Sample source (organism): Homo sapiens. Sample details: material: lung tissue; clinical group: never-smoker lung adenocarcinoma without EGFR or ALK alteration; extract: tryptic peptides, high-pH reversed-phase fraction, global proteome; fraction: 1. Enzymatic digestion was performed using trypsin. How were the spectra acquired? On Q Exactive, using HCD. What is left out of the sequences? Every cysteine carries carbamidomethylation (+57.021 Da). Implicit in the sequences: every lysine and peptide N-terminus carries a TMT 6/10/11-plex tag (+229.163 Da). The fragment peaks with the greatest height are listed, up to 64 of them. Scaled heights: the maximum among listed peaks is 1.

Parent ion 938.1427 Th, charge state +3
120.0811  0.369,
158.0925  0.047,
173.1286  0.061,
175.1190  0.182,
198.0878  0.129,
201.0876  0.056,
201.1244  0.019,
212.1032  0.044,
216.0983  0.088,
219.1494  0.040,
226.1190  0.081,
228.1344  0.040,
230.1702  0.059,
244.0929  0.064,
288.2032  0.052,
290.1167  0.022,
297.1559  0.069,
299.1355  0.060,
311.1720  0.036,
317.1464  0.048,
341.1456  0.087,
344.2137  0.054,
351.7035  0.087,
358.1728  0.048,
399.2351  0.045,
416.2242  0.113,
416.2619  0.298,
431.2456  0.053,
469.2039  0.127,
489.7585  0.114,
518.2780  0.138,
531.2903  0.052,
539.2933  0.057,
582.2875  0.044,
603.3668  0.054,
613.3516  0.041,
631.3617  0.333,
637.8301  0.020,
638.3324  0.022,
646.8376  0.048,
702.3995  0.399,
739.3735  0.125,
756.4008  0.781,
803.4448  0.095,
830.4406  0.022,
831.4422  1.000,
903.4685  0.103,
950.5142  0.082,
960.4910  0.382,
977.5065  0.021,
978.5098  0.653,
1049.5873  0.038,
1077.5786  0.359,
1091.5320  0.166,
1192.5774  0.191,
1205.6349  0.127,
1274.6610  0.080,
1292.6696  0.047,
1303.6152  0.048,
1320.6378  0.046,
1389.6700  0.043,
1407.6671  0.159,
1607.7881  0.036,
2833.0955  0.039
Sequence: NSSLAEFVQSLSQTMGFPQDQIR [0.99]
Modifications: only the fixed ones | Monoisotopic mass: 2811.4064 Da | Error: -0.1 ppm | Matched intensity: 91% | Protein match: Ubiquitin carboxyl-terminal hydrolase 7 (USP7, Q93009) | Position in protein: 599-621 | Organism: Homo sapiens | Neutral mass: 2811.406 Da | Stretches of unproven order: P18-Q19
Peak identities:
| m/z | ion |
|---|---|
| 120.0811 | imm(F) |
| 158.0925 | y1-NH3 |
| 173.1286 | internal SL-CO |
| 175.1190 | y1 |
| 198.0878 | internal QS-H2O |
| 201.0876 | internal AE |
| 201.1244 | internal SL |
| 216.0983 | internal QS |
| 226.1190 | internal PQ |
| 228.1344 | internal VQ |
| 230.1702 | intact tag |
| 244.0929 | internal QD |
| 288.2032 | y2 |
| 290.1167 | internal TMG |
| 299.1355 | internal SQT-H2O |
| 317.1464 | internal SQT |
| 341.1456 | internal PQD |
| 344.2137 | b1 |
| 399.2351 | y3-NH3 |
| 416.2619 | y3 |
| 431.2456 | b2 |
| 469.2039 | internal PQDQ |
| 518.2780 | b3 |
| 531.2903 | y4 |
| 582.2875 | internal PQDQI |
| 603.3668 | a4 |
| 613.3516 | b4-H2O |
| 631.3617 | b4 |
| 702.3995 | b5 |
| 739.3735 | y6-NH3 |
| 756.4008 | y6 |
| 803.4448 | a6 |
| 831.4422 | b6 |
| 903.4685 | y7 |
| 950.5142 | a7 |
| 960.4910 | y8 |
| 978.5098 | b7 |
| 1049.5873 | a8 |
| 1077.5786 | b8 |
| 1091.5320 | y9 |
| 1192.5774 | y10 |
| 1205.6349 | b9 |
| 1274.6610 | b10-H2O |
| 1292.6696 | b10 |
| 1303.6152 | y11-NH3 |
| 1320.6378 | y11 |
| 1389.6700 | y12-H2O |
| 1407.6671 | y12 |
| 1607.7881 | y14 |